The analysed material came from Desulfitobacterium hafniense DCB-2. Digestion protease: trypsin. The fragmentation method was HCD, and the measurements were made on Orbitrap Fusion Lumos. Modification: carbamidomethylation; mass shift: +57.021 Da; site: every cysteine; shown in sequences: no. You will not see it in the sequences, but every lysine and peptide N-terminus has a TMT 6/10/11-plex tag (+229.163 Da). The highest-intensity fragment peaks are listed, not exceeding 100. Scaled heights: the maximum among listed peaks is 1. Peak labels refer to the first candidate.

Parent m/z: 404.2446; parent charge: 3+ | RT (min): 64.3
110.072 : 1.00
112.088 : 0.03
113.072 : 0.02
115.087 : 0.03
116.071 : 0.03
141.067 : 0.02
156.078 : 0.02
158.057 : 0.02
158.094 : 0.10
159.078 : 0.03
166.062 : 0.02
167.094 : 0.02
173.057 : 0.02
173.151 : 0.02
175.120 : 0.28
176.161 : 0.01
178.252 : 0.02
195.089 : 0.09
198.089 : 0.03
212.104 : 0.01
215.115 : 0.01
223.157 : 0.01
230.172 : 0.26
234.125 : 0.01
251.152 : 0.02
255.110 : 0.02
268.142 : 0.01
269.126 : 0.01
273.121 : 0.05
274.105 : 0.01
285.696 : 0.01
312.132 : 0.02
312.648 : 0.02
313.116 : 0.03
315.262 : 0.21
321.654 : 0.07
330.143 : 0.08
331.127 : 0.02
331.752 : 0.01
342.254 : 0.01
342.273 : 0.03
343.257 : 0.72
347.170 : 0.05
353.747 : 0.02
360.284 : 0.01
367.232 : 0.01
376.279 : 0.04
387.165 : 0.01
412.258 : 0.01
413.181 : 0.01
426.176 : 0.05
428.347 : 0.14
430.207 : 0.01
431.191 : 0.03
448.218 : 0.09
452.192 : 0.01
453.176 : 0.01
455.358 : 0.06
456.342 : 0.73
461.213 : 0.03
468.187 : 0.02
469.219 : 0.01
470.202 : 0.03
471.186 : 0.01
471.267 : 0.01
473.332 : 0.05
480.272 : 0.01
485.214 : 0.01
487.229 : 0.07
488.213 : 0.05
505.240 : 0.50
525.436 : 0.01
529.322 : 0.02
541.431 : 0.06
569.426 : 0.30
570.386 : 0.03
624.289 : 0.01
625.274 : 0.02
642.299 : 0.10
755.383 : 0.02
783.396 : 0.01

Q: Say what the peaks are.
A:
immonium H 110.07
immonium R-NH3 112.09
internal GT-H2O 141.07
y1-NH3 158.09
internal GT 159.08
internal HG-CO 167.09
internal GD 173.06
y1 175.12
internal HG 195.09
internal LH-CO 223.16
intact tag 230.17
internal LH 251.15
y2-NH3 273.12
internal TGD 274.11
y6-H2O++ 312.65
a1 315.26
y6++ 321.65
y3-NH3 330.14
internal GTGD 331.13
b1 343.26
y3 347.17
b4++ 353.75
a2 428.35
y4-H2O 430.21
y4-NH3 431.19
y4 448.22
b2 456.34
y5-H2O 487.23
y5-NH3 488.21
y5 505.24
a3 541.43
b3 569.43
y6-H2O 624.29
y6-NH3 625.27
y6 642.30
y7 755.38

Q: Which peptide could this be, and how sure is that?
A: LILHGTGDR (99%)

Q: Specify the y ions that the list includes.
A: y1, y3, y4, y5, y6 and y7.

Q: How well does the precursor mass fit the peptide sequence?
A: Calculated m/z: 404.2417; error: +7.2 ppm.

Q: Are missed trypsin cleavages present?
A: Missed sites: 0.